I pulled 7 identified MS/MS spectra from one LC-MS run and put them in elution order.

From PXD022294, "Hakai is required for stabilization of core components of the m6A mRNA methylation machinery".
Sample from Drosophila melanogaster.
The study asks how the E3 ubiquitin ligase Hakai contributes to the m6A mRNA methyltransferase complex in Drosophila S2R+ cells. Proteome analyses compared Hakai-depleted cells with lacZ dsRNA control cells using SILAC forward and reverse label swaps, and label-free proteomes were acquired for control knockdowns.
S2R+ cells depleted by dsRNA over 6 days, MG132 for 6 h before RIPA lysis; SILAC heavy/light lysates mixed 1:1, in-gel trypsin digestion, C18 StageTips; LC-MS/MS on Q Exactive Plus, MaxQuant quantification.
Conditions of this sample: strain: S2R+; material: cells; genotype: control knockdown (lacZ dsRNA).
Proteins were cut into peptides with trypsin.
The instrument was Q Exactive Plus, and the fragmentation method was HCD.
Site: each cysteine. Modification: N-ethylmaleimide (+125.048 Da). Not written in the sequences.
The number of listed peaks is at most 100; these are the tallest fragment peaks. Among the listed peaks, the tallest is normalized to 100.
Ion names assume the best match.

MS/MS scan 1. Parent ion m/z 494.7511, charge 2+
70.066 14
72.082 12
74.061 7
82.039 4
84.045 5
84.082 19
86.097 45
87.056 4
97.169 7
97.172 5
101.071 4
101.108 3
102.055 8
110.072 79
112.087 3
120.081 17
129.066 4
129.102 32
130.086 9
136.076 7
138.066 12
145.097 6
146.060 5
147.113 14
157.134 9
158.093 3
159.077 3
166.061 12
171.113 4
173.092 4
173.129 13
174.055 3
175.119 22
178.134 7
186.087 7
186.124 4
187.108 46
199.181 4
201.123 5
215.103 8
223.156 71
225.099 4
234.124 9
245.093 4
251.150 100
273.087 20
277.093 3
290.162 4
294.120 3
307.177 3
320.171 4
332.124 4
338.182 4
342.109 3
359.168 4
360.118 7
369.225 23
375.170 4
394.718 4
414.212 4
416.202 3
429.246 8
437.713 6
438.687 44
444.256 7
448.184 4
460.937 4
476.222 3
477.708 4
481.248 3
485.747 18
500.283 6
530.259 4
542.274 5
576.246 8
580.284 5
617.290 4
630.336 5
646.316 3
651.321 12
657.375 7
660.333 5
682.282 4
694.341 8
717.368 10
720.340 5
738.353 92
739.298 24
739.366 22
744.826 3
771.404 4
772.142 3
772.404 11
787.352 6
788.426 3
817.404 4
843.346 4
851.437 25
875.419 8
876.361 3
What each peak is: [(251.15, "b2"), (738.35, "y8"), (110.07, "immonium H"), (223.16, "a2"), (86.10, "immonium L/I"), (851.44, "y9"), (175.12, "y1"), (485.75, "parent-H2O²⁺"), (120.08, "immonium F"), (173.13, "internal LS-CO"), (651.32, "y7"), (186.09, "internal AGG"), (720.34, "y8-H2O"), (201.12, "internal LS"), (580.28, "b7"), (101.07, "internal AG-CO"), (320.17, "b3-H2O"), (338.18, "b3"), (129.07, "internal AG"), (112.09, "immonium R-NH3"), (158.09, "y1-NH3"), (159.08, "internal SA")]
Ranked matches:
  HLSAGGGFSR | very strong, 99%
Theoretical neutral mass: 987.4886 Da | Mass error: -1.0 ppm
Another precursor seems to contribute: LHYSNCK [z=2] - y1 147.11, y2 375.17, b3 414.21, y4 576.25, b6 843.35, y6 876.36

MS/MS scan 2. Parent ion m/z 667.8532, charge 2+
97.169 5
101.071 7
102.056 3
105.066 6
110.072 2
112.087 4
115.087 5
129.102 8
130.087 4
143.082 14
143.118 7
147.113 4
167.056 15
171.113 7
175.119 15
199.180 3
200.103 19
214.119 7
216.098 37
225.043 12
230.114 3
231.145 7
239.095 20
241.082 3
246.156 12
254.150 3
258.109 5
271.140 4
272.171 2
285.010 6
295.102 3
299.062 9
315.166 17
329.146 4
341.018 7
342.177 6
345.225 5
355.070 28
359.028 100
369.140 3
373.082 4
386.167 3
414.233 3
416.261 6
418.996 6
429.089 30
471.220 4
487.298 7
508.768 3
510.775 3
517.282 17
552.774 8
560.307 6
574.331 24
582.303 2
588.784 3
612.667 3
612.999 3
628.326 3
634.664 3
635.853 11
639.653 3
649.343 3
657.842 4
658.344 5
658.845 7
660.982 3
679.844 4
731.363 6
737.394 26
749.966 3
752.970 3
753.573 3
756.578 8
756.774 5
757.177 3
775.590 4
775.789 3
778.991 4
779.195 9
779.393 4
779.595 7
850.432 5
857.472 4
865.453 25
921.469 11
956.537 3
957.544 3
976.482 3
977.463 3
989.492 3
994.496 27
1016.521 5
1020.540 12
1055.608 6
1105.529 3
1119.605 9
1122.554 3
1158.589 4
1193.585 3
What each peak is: [(216.10, "b2"), (315.17, "b3"), (1020.54, "y9"), (635.85, "parent-CH4SO²⁺"), (921.47, "y8"), (1119.61, "y10"), (129.10, "y1-H2O"), (658.85, "parent-H2O²⁺"), (101.07, "immonium Q"), (560.31, "y10²⁺"), (1055.61, "y10-CH4SO"), (850.43, "y7"), (147.11, "y1"), (130.09, "y1-NH3"), (857.47, "y8-CH4SO"), (510.78, "y9²⁺"), (957.54, "y9-CH4SO isotope"), (956.54, "y9-CH4SO"), (102.06, "immonium E"), (414.23, "b4")]
Ranked matches:
  SQVVADAKM(ox)EIK | strong, 90%
Theoretical neutral mass: 1333.6912 Da | Mass error: +0.5 ppm

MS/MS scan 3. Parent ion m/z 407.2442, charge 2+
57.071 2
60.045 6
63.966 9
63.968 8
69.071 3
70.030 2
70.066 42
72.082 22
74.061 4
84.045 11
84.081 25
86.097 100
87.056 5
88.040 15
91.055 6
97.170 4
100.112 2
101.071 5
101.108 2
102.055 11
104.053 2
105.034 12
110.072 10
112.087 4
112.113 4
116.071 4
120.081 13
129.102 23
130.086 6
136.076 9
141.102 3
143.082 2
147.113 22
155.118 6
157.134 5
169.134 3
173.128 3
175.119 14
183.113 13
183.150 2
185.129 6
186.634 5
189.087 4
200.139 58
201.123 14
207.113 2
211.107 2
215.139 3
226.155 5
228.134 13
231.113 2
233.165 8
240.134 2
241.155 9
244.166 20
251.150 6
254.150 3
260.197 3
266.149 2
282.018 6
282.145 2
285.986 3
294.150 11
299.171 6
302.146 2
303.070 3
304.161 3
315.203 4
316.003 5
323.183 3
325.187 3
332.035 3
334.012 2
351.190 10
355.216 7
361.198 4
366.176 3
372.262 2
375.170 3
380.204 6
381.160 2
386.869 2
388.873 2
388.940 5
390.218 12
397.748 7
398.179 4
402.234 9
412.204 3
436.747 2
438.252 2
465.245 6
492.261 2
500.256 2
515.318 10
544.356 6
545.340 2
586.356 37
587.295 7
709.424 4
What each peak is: [(86.10, "immonium L/I"), (200.14, "a2"), (70.07, "immonium P"), (586.36, "y6"), (84.08, "immonium K-NH3"), (129.10, "y1-H2O"), (147.11, "y1"), (244.17, "y2"), (201.12, "internal IS"), (183.11, "internal IS-H2O"), (228.13, "b2"), (515.32, "y5"), (402.23, "y4"), (60.05, "immonium S"), (130.09, "y1-NH3"), (185.13, "internal LA"), (299.17, "b3"), (157.13, "internal LA-CO"), (87.06, "a1"), (226.16, "y2-H2O"), (315.20, "y3"), (173.13, "internal IS-CO"), (211.11, "b2-NH3"), (101.11, "immonium K"), (282.15, "b3-NH3")]
Ranked matches:
  NLAISAPK | very strong, 99%
Theoretical neutral mass: 812.4756 Da | Mass error: -2.2 ppm

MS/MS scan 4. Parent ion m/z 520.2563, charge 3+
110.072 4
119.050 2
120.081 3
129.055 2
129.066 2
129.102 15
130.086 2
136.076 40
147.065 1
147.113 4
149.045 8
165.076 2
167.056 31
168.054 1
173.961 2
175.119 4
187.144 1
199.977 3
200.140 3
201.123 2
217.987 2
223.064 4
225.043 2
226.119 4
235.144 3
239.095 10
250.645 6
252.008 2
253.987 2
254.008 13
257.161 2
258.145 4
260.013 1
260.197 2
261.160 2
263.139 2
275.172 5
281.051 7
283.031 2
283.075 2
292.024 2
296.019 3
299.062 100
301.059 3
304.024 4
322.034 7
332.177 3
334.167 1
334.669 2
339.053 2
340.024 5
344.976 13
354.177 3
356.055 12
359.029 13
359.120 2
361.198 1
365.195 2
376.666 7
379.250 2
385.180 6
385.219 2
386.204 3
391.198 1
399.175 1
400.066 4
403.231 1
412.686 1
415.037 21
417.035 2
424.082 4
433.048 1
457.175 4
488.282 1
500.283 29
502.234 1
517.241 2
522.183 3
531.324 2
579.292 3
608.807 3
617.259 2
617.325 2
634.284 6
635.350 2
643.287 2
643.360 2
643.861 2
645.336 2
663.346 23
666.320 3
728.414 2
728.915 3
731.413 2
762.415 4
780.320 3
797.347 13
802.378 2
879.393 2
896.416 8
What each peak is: [(136.08, "immonium Y"), (500.28, "y4"), (663.35, "y5"), (129.10, "y1-H2O"), (797.35, "b6"), (896.42, "b7"), (250.65, "y4²⁺"), (634.28, "b5"), (275.17, "y2"), (762.42, "y6"), (147.11, "y1"), (258.15, "y2-NH3"), (120.08, "immonium F"), (780.32, "b6-NH3"), (354.18, "internal PQQ"), (522.18, "internal DDQY"), (332.18, "y5²⁺"), (386.20, "y3-NH3"), (359.12, "internal DDQ"), (257.16, "y2-H2O"), (617.26, "b5-NH3"), (130.09, "y1-NH3"), (879.39, "b7-NH3"), (517.24, "internal YPQQ"), (385.22, "y3-H2O"), (399.18, "b6²⁺"), (403.23, "y3"), (391.20, "b3")]
Ranked matches:
  FKDDQYVYPQQK | very strong, 99%
Theoretical neutral mass: 1557.7464 Da | Mass error: +0.5 ppm

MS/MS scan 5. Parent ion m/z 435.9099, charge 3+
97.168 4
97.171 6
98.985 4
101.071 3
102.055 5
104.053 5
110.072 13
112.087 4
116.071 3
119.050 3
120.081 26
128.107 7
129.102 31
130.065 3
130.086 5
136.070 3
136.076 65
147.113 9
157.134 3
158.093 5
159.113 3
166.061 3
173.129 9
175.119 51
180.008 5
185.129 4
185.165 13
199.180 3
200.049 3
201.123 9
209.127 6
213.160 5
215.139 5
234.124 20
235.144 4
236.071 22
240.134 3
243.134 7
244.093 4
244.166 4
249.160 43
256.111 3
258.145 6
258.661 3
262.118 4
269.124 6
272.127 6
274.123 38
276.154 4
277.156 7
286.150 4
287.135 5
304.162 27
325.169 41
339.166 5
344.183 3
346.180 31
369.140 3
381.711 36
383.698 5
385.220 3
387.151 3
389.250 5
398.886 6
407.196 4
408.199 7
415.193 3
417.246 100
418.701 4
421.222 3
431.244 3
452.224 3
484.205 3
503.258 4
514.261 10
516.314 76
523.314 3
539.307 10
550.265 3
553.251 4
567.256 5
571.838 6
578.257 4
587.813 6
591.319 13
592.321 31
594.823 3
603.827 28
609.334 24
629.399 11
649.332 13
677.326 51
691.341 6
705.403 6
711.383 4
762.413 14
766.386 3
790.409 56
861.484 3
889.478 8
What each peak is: [(417.25, "y3"), (516.31, "y4"), (136.08, "immonium Y"), (790.41, "b6"), (175.12, "y1"), (677.33, "b5"), (249.16, "internal YL-CO"), (603.83, "y9²⁺"), (304.16, "y2"), (762.41, "a6"), (649.33, "a5"), (185.17, "internal LV-CO"), (629.40, "y5"), (539.31, "y8²⁺"), (514.26, "b4"), (201.12, "a2"), (889.48, "b7"), (243.13, "internal IE"), (277.16, "internal YL"), (209.13, "y3²⁺"), (158.09, "y1-NH3"), (102.06, "immonium E"), (215.14, "internal IE-CO"), (287.14, "y2-NH3"), (213.16, "internal LV"), (339.17, "b5²⁺"), (112.09, "immonium R-NH3"), (286.15, "y2-H2O"), (578.26, "internal EREY"), (385.22, "b3"), (861.48, "a7"), (258.66, "y4²⁺"), (415.19, "internal ERE"), (594.82, "y9-H2O²⁺")]
Ranked matches:
  VEREYLVIER | very strong, 99%
Theoretical neutral mass: 1304.7089 Da | Mass error: -0.7 ppm

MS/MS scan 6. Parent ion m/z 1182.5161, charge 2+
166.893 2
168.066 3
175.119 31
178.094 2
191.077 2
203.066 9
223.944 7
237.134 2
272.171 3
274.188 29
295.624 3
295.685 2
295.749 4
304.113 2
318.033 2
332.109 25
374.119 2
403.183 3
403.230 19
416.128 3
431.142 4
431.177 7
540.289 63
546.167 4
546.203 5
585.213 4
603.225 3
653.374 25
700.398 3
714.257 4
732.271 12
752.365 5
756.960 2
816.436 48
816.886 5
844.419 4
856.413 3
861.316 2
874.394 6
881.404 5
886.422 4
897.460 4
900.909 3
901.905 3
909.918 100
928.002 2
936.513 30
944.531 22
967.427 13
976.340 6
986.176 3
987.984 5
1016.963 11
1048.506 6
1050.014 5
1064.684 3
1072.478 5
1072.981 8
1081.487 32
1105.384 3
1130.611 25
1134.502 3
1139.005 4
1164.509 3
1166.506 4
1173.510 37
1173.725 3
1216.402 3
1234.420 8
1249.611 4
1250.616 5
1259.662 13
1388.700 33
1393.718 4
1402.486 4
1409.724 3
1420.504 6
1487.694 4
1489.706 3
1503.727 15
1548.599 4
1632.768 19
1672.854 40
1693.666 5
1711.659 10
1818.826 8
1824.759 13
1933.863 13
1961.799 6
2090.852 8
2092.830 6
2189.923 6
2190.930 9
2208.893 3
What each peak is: [(909.92, "y14²⁺"), (540.29, "y4"), (816.44, "y6"), (1173.51, "parent-H2O²⁺"), (1388.70, "y10"), (1081.49, "y17²⁺"), (175.12, "y1"), (274.19, "y2"), (1130.61, "y8"), (653.37, "y5"), (332.11, "b3"), (944.53, "y7"), (1632.77, "y12"), (403.23, "y3"), (1503.73, "y11"), (1933.86, "y15"), (967.43, "y15²⁺"), (1824.76, "b15"), (1259.66, "y9"), (732.27, "b7"), (1016.96, "y16²⁺"), (1711.66, "b14"), (203.07, "b2"), (2190.93, "b18 isotope"), (2090.85, "b17"), (1818.83, "y14"), (1072.98, "y17-NH3²⁺"), (1234.42, "b11"), (431.18, "b4"), (976.34, "b9"), (1961.80, "b16"), (1420.50, "b12"), (2189.92, "b18"), (1072.48, "y17-H2O²⁺"), (881.40, "y13²⁺"), (816.89, "y12²⁺"), (1693.67, "b14-H2O"), (546.20, "b5"), (752.37, "y11²⁺"), (431.14, "internal DGEE"), (1548.60, "b13"), (1139.01, "y18²⁺"), (585.21, "b6-H2O"), (1402.49, "b12-H2O"), (714.26, "b7-H2O"), (1105.38, "b10"), (1216.40, "b11-H2O"), (900.91, "y14-H2O²⁺"), (403.18, "a4"), (603.23, "b6"), (861.32, "b8"), (374.12, "internal EED"), (304.11, "a3")]
Ranked matches:
  SDEVDGEEDEEWKYIHEVR | very strong, 99%
Theoretical neutral mass: 2363.0190 Da | Mass error: -0.6 ppm

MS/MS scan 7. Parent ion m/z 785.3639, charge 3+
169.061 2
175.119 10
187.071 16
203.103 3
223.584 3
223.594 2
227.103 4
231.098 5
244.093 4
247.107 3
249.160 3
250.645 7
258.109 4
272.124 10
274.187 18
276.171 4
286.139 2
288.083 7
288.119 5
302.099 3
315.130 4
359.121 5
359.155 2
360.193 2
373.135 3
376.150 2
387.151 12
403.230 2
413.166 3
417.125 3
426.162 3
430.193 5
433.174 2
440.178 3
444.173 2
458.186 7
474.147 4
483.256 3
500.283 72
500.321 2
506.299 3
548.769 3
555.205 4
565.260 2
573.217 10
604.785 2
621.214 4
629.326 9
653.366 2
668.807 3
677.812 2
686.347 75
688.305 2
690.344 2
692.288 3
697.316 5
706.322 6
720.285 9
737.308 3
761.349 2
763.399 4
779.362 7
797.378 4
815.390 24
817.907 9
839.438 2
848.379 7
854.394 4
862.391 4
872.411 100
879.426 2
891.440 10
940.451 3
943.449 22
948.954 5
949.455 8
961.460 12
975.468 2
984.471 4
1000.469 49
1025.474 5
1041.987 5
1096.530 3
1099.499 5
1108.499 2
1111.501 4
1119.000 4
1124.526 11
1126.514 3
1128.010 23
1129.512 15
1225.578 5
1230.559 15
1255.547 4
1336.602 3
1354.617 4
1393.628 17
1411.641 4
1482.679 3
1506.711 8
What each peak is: [(872.41, "y8"), (686.35, "y6"), (500.28, "y4"), (1000.47, "y10"), (815.39, "y7"), (1128.01, "y21²⁺"), (943.45, "y9"), (274.19, "y2"), (1393.63, "y13"), (187.07, "internal DA"), (1129.51, "y11"), (1230.56, "y12"), (961.46, "b9"), (387.15, "b4"), (1124.53, "b10"), (272.12, "b3"), (891.44, "y16²⁺"), (175.12, "y1"), (573.22, "b6"), (720.29, "b7"), (629.33, "y5"), (817.91, "y15²⁺"), (1506.71, "y14"), (949.46, "y17²⁺ isotope"), (779.36, "parent-H2O³⁺"), (250.65, "y4²⁺"), (848.38, "b8"), (458.19, "b5"), (288.08, "internal GDD"), (706.32, "b13²⁺"), (948.95, "y17²⁺"), (1099.50, "y20²⁺"), (697.32, "y13²⁺"), (1225.58, "b11"), (1041.99, "y19²⁺"), (288.12, "internal TEG"), (430.19, "a5"), (231.10, "internal TE"), (359.12, "internal GDDA"), (276.17, "internal FK"), (258.11, "internal EGA"), (1411.64, "b13"), (315.13, "internal EGAG"), (555.21, "b6-H2O"), (797.38, "y7-H2O"), (1354.62, "b12"), (1119.00, "y21-H2O²⁺"), (984.47, "y18²⁺"), (854.39, "y8-H2O"), (1111.50, "y11-H2O"), (244.09, "internal GEG"), (227.10, "internal EP"), (302.10, "internal DDA"), (1482.68, "b14"), (417.13, "internal DDAD"), (1096.53, "a10"), (440.18, "b5-H2O"), (506.30, "internal KIYT"), (692.29, "a7"), (203.10, "internal TE-CO"), (1336.60, "b12-H2O"), (413.17, "internal EGEP"), (668.81, "b12-H2O²⁺"), (373.14, "internal GEGE"), (483.26, "y4-NH3"), (677.81, "b12²⁺"), (761.35, "b15-H2O²⁺"), (565.26, "y11²⁺"), (359.16, "a4"), (403.23, "y3"), (688.31, "y13-H2O²⁺"), (975.47, "y18-H2O²⁺")]
Ranked matches:
  VGDDADFKIYTEGAGEGEPEVR | very strong, 99%
Theoretical neutral mass: 2353.0710 Da | Mass error: -0.5 ppm